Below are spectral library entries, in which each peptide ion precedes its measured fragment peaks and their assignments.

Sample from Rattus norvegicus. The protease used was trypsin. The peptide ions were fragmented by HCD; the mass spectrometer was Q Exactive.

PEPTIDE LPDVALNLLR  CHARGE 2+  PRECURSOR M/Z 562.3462
mass_to_charge 158.092, RelativeIntensity 2.34, ion y1-NH3
mass_to_charge 167.081, RelativeIntensity 1.01
mass_to_charge 175.119, RelativeIntensity 15.69, ion y1
mass_to_charge 183.149, RelativeIntensity 12.11, ion a2
mass_to_charge 185.092, RelativeIntensity 17.14, ion int PD-CO
mass_to_charge 187.108, RelativeIntensity 5.87, ion int DV-CO
mass_to_charge 198.087, RelativeIntensity 1.00
mass_to_charge 211.144, RelativeIntensity 7.13, ion b2
mass_to_charge 213.087, RelativeIntensity 68.55, ion int PD
mass_to_charge 215.102, RelativeIntensity 2.14, ion int DV
mass_to_charge 216.098, RelativeIntensity 2.04
mass_to_charge 228.135, RelativeIntensity 2.43, ion int LN
mass_to_charge 266.149, RelativeIntensity 1.96
mass_to_charge 271.177, RelativeIntensity 2.43, ion y2-NH3
mass_to_charge 284.126, RelativeIntensity 1.39
mass_to_charge 284.160, RelativeIntensity 5.44
mass_to_charge 286.140, RelativeIntensity 2.06, ion int DVA
mass_to_charge 288.204, RelativeIntensity 5.65, ion y2
mass_to_charge 299.170, RelativeIntensity 3.58, ion int ALN
mass_to_charge 308.160, RelativeIntensity 1.04, ion b3-H2O
mass_to_charge 312.155, RelativeIntensity 26.49, ion int PDV
mass_to_charge 326.171, RelativeIntensity 18.33, ion b3
mass_to_charge 337.187, RelativeIntensity 2.19
mass_to_charge 341.219, RelativeIntensity 2.46, ion int LNL
mass_to_charge 355.196, RelativeIntensity 3.71
mass_to_charge 365.183, RelativeIntensity 1.09
mass_to_charge 383.192, RelativeIntensity 13.28, ion int PDVA
mass_to_charge 384.261, RelativeIntensity 2.45, ion y3-NH3
mass_to_charge 397.248, RelativeIntensity 6.37
mass_to_charge 401.287, RelativeIntensity 5.15, ion y3
mass_to_charge 412.255, RelativeIntensity 3.31, ion int ALNL
mass_to_charge 425.238, RelativeIntensity 3.88, ion b4
mass_to_charge 468.281, RelativeIntensity 5.96, ion a5
mass_to_charge 484.762, RelativeIntensity 1.28
mass_to_charge 496.280, RelativeIntensity 4.59, ion b5
mass_to_charge 496.797, RelativeIntensity 1.03, ion y9-H2O++
mass_to_charge 497.292, RelativeIntensity 2.95, ion y9-NH3++
mass_to_charge 498.303, RelativeIntensity 3.92, ion y4-NH3
mass_to_charge 505.803, RelativeIntensity 35.55, ion y9++
mass_to_charge 515.330, RelativeIntensity 27.15, ion y4
mass_to_charge 593.293, RelativeIntensity 1.17
mass_to_charge 595.300, RelativeIntensity 2.16
mass_to_charge 610.316, RelativeIntensity 1.94, ion int PDVALN
mass_to_charge 611.389, RelativeIntensity 1.84, ion y5-NH3
mass_to_charge 626.352, RelativeIntensity 1.06
mass_to_charge 628.414, RelativeIntensity 49.61, ion y5
mass_to_charge 680.422, RelativeIntensity 2.06
mass_to_charge 682.427, RelativeIntensity 3.04, ion y6-NH3
mass_to_charge 699.451, RelativeIntensity 98.34, ion y6
mass_to_charge 708.379, RelativeIntensity 2.70
mass_to_charge 740.409, RelativeIntensity 2.05
mass_to_charge 781.474, RelativeIntensity 5.71
mass_to_charge 798.519, RelativeIntensity 63.28, ion y7
mass_to_charge 864.474, RelativeIntensity 1.14
mass_to_charge 894.556, RelativeIntensity 1.01
mass_to_charge 895.539, RelativeIntensity 2.51, ion y8-H2O
mass_to_charge 896.520, RelativeIntensity 2.49, ion y8-NH3
mass_to_charge 913.546, RelativeIntensity 100.00, ion y8
mass_to_charge 923.523, RelativeIntensity 1.15
mass_to_charge 965.586, RelativeIntensity 2.49
mass_to_charge 1010.598, RelativeIntensity 31.27, ion y9
How sure: 99%

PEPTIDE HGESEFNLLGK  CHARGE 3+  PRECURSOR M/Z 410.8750
mass_to_charge 141.102, RelativeIntensity 5.99
mass_to_charge 147.112, RelativeIntensity 22.78, ion y1
mass_to_charge 175.119, RelativeIntensity 14.44
mass_to_charge 183.112, RelativeIntensity 9.32
mass_to_charge 186.090, RelativeIntensity 6.92
mass_to_charge 186.123, RelativeIntensity 17.24, ion y2-H2O
mass_to_charge 187.108, RelativeIntensity 8.31, ion y2-NH3
mass_to_charge 195.087, RelativeIntensity 45.12, ion b2
mass_to_charge 199.071, RelativeIntensity 6.08
mass_to_charge 199.180, RelativeIntensity 7.87
mass_to_charge 200.139, RelativeIntensity 24.00, ion int NL-CO
mass_to_charge 201.123, RelativeIntensity 10.36
mass_to_charge 204.134, RelativeIntensity 100.00, ion y2
mass_to_charge 228.134, RelativeIntensity 18.07, ion int NL
mass_to_charge 231.113, RelativeIntensity 10.90
mass_to_charge 233.164, RelativeIntensity 26.29
mass_to_charge 255.649, RelativeIntensity 5.56
mass_to_charge 261.159, RelativeIntensity 5.34
mass_to_charge 262.118, RelativeIntensity 23.66, ion int FN
mass_to_charge 288.107, RelativeIntensity 5.67
mass_to_charge 306.118, RelativeIntensity 36.69, ion b3-H2O
mass_to_charge 312.132, RelativeIntensity 9.43
mass_to_charge 317.218, RelativeIntensity 65.33, ion y3
mass_to_charge 324.129, RelativeIntensity 36.55, ion b3
mass_to_charge 330.179, RelativeIntensity 9.12
mass_to_charge 341.218, RelativeIntensity 13.98, ion int NLL
mass_to_charge 343.209, RelativeIntensity 12.45
mass_to_charge 359.240, RelativeIntensity 8.83
mass_to_charge 373.200, RelativeIntensity 9.56
mass_to_charge 375.146, RelativeIntensity 6.46
mass_to_charge 375.202, RelativeIntensity 11.08, ion int FNL
mass_to_charge 379.650, RelativeIntensity 6.68
mass_to_charge 384.200, RelativeIntensity 5.48
mass_to_charge 387.876, RelativeIntensity 9.19
mass_to_charge 388.162, RelativeIntensity 8.36
mass_to_charge 393.150, RelativeIntensity 49.95, ion b4-H2O
mass_to_charge 396.247, RelativeIntensity 6.82
mass_to_charge 399.703, RelativeIntensity 19.65
mass_to_charge 428.185, RelativeIntensity 9.57
mass_to_charge 430.306, RelativeIntensity 31.08, ion y4
mass_to_charge 443.265, RelativeIntensity 6.72
mass_to_charge 480.268, RelativeIntensity 7.16
mass_to_charge 490.278, RelativeIntensity 9.25
mass_to_charge 494.198, RelativeIntensity 6.59
mass_to_charge 504.180, RelativeIntensity 7.14
mass_to_charge 512.207, RelativeIntensity 16.80, ion a5
mass_to_charge 522.194, RelativeIntensity 45.92, ion b5-H2O
mass_to_charge 527.319, RelativeIntensity 24.23, ion y5-NH3
mass_to_charge 540.204, RelativeIntensity 83.35, ion b5
mass_to_charge 544.344, RelativeIntensity 33.89, ion y5
mass_to_charge 550.292, RelativeIntensity 5.79
mass_to_charge 559.315, RelativeIntensity 54.39
mass_to_charge 583.391, RelativeIntensity 6.51
mass_to_charge 587.388, RelativeIntensity 8.76
mass_to_charge 637.347, RelativeIntensity 14.78
mass_to_charge 654.428, RelativeIntensity 11.44
mass_to_charge 659.274, RelativeIntensity 8.98, ion a6
mass_to_charge 669.262, RelativeIntensity 9.27, ion b6-H2O
mass_to_charge 672.400, RelativeIntensity 6.89
mass_to_charge 674.389, RelativeIntensity 9.85, ion y6-NH3
mass_to_charge 687.270, RelativeIntensity 20.75, ion b6
mass_to_charge 691.412, RelativeIntensity 15.39, ion y6
mass_to_charge 783.299, RelativeIntensity 7.65, ion b7-H2O
mass_to_charge 801.314, RelativeIntensity 23.22, ion b7
How sure: 99%

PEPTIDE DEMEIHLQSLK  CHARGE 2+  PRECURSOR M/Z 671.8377
mass_to_charge 142.122, RelativeIntensity 4.53
mass_to_charge 147.112, RelativeIntensity 42.38, ion y1
mass_to_charge 159.092, RelativeIntensity 7.58
mass_to_charge 159.113, RelativeIntensity 7.54
mass_to_charge 173.128, RelativeIntensity 4.61
mass_to_charge 175.119, RelativeIntensity 21.86
mass_to_charge 181.061, RelativeIntensity 7.81
mass_to_charge 187.108, RelativeIntensity 4.61
mass_to_charge 187.143, RelativeIntensity 12.93
mass_to_charge 199.072, RelativeIntensity 7.92
mass_to_charge 200.138, RelativeIntensity 5.33
mass_to_charge 215.139, RelativeIntensity 14.26
mass_to_charge 217.081, RelativeIntensity 47.41, ion a2
mass_to_charge 227.066, RelativeIntensity 4.84, ion b2-H2O
mass_to_charge 228.134, RelativeIntensity 4.68
mass_to_charge 233.094, RelativeIntensity 4.61, ion int EM-CO
mass_to_charge 245.076, RelativeIntensity 100.00, ion b2
mass_to_charge 251.149, RelativeIntensity 12.43, ion int IH
mass_to_charge 260.195, RelativeIntensity 8.07, ion y2
mass_to_charge 261.091, RelativeIntensity 23.86, ion int EM
mass_to_charge 284.162, RelativeIntensity 4.67
mass_to_charge 338.182, RelativeIntensity 34.86
mass_to_charge 347.228, RelativeIntensity 26.56, ion y3
mass_to_charge 359.028, RelativeIntensity 5.02
mass_to_charge 361.025, RelativeIntensity 13.56
mass_to_charge 361.199, RelativeIntensity 5.26
mass_to_charge 363.220, RelativeIntensity 6.57, ion y6++
mass_to_charge 376.117, RelativeIntensity 21.59, ion b3
mass_to_charge 380.195, RelativeIntensity 5.25, ion int EIH
mass_to_charge 419.758, RelativeIntensity 4.59, ion y7++
mass_to_charge 457.280, RelativeIntensity 4.83, ion y4-H2O
mass_to_charge 458.260, RelativeIntensity 7.59, ion y4-NH3
mass_to_charge 475.286, RelativeIntensity 20.64, ion y4
mass_to_charge 505.158, RelativeIntensity 32.67, ion b4
mass_to_charge 541.779, RelativeIntensity 4.51
mass_to_charge 549.802, RelativeIntensity 20.45, ion y9++
mass_to_charge 576.799, RelativeIntensity 7.78
mass_to_charge 579.318, RelativeIntensity 14.17
mass_to_charge 588.370, RelativeIntensity 42.50, ion y5
mass_to_charge 594.700, RelativeIntensity 4.90
mass_to_charge 620.300, RelativeIntensity 5.10
mass_to_charge 633.727, RelativeIntensity 4.75
mass_to_charge 642.728, RelativeIntensity 23.77
mass_to_charge 654.732, RelativeIntensity 6.18
mass_to_charge 662.727, RelativeIntensity 5.92
mass_to_charge 663.736, RelativeIntensity 32.62
mass_to_charge 725.430, RelativeIntensity 65.58, ion y6
mass_to_charge 742.352, RelativeIntensity 7.94
mass_to_charge 752.380, RelativeIntensity 5.14
mass_to_charge 755.301, RelativeIntensity 19.57, ion b6
mass_to_charge 823.473, RelativeIntensity 7.01
mass_to_charge 829.392, RelativeIntensity 13.15
mass_to_charge 838.516, RelativeIntensity 34.42, ion y7
mass_to_charge 857.457, RelativeIntensity 5.50
mass_to_charge 868.384, RelativeIntensity 14.29, ion b7
mass_to_charge 951.393, RelativeIntensity 4.58
mass_to_charge 967.559, RelativeIntensity 27.37, ion y8
mass_to_charge 985.340, RelativeIntensity 16.19
mass_to_charge 996.438, RelativeIntensity 6.41, ion b8
mass_to_charge 1065.466, RelativeIntensity 5.58, ion b9-H2O
mass_to_charge 1083.465, RelativeIntensity 6.06, ion b9
mass_to_charge 1098.594, RelativeIntensity 21.24, ion y9
mass_to_charge 1178.554, RelativeIntensity 5.69, ion b10-H2O
mass_to_charge 1318.713, RelativeIntensity 4.57
How sure: 99%